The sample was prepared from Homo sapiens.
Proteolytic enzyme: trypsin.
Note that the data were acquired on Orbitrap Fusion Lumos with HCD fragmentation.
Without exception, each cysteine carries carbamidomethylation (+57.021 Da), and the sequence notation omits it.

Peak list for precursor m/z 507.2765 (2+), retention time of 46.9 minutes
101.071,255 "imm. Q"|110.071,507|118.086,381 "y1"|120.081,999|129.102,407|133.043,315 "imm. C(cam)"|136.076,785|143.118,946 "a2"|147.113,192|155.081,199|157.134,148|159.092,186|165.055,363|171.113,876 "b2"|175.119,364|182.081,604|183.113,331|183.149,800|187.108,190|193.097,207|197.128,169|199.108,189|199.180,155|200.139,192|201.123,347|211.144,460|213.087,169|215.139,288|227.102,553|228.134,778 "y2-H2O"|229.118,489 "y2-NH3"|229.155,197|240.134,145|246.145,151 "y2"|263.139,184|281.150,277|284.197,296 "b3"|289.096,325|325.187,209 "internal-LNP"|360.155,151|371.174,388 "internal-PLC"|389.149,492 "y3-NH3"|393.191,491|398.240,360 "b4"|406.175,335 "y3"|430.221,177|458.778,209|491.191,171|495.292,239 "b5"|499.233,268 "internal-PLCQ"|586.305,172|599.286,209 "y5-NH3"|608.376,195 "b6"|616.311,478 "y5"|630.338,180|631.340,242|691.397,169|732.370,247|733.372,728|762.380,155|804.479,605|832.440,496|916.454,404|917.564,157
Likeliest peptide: AVLNPLCQV
Confidence: secure
Molecular formula: C44H76N12O13S; Mass error: +0.9 ppm; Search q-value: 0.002; Observed mass: 1012.538 Da; Stretches of unproven order: A1-V2